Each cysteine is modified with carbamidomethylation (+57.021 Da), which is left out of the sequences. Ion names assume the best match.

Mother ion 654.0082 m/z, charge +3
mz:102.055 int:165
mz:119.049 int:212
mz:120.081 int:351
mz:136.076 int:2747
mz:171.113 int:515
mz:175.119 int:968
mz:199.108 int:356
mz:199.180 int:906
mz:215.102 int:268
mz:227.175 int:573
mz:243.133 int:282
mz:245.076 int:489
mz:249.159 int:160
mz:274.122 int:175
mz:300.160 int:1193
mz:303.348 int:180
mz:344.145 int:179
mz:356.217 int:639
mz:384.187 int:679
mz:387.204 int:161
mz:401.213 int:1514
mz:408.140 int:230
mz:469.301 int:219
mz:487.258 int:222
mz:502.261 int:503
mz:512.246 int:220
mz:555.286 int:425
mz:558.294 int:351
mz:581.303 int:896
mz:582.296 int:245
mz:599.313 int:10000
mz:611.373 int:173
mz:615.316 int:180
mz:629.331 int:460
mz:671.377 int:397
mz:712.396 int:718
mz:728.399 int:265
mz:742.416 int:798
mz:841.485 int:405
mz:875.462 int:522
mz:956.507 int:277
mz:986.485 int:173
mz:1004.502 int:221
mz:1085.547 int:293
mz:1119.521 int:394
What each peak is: y1 +R = 175.12, y3 +PE = 401.21, y4 +T = 502.26, y5 +P = 599.31, y5²⁺ = 300.16, y6 +I = 712.40, y7 +Y = 875.46, y8 +E = 1004.50, y9 +D = 1119.52, b2 +IL = 227.18, b3 +E = 356.22, b4 +L = 469.30, b6 +MA = 671.38, b7 +A = 742.42, b8 +V = 841.49, b9 +D = 956.51, b10 +E = 1085.55, y3-NH3 = 384.19, y5-H2O = 581.30, y8-H2O = 986.49, a2 = 199.18, internal-AV = 171.11, internal-PT = 199.11, internal-VD = 215.10, internal-LE = 243.13, internal-DE = 245.08, internal-MAA = 274.12, internal-VDE = 344.15, internal-LMAA = 387.20, internal-DEY = 408.14, internal-LELM = 487.26, immonium E = 102.06, immonium Y = 136.08
Candidates:
* ILELMAAVDEYIPTPER, secure
Mods: none | Elemental formula: C88H142N20O28S | Calculated monoisotopic mass: 1959.0023 Da | Matched intensity: 90% | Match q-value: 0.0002 | Protein match: Elongation factor Tu (tuf, B9L7I8) | Precursor neutral mass: 1959.003 Da | Residues the ladder does not order: M5-A6, P15-E16

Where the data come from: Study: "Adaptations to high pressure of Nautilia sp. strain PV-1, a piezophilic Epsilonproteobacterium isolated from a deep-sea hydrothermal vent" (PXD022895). The sample was prepared from Nautilia sp. PV-1. Sample conditions: strain: PV-1; material: cells; genome: NZ_CP026530. Protease used: trypsin. Mass spectrometer used: Q Exactive HF.